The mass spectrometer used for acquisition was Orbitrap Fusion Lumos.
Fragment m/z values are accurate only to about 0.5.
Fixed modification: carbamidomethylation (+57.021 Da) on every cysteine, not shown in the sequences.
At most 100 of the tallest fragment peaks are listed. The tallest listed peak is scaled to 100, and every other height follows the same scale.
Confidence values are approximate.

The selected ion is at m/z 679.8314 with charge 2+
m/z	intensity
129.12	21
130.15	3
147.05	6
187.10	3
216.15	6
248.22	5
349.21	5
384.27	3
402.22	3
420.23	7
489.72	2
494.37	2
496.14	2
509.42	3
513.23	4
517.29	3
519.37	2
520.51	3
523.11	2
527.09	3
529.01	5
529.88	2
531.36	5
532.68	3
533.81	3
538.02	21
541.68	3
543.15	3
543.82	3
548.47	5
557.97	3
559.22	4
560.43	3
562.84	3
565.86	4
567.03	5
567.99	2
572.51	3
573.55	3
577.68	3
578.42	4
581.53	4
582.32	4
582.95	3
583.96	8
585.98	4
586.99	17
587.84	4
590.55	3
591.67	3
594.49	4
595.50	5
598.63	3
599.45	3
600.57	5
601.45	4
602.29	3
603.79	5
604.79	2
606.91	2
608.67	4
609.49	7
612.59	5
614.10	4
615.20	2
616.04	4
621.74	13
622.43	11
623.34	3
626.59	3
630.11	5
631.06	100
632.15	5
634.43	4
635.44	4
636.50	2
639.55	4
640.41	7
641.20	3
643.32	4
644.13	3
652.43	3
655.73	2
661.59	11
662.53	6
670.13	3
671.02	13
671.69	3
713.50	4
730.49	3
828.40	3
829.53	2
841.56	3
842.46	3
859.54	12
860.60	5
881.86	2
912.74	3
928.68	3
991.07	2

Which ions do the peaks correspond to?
{"y1-H2O": 129.12, "y1": 147.05, "b2": 187.10, "y2": 248.22, "y3": 349.21, "b4-H2O": 384.27, "y4": 420.23, "b5-H2O": 513.23, "y10-H3PO4^2": 538.02, "y5": 548.47, "y10^2": 586.99, "precursor-H3PO4^2": 631.06, "y6": 661.59, "precursor-H2O^2": 671.02, "b7-H3PO4": 713.50, "y7-H3PO4": 730.49, "y7": 828.40, "b8-H3PO4": 841.56, "y8-H3PO4": 859.54, "y8-H3PO4 13C": 860.60}

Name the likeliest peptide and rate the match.
ADSKES[+79.9663]LKATTK, 99%

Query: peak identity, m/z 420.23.
At m/z 420.23 the ion is y4, which denotes the last 4 residues (ATTK), charge 1+.

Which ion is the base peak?
m/z 631.06: precursor-H3PO4^2, the whole peptide after loss of phosphoric acid.

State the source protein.
Microtubule-associated protein 1A (MAP1A, P78559), residues 317 to 328.

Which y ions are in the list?
y1, y2, y3, y4, y5, y6, y7 and y10.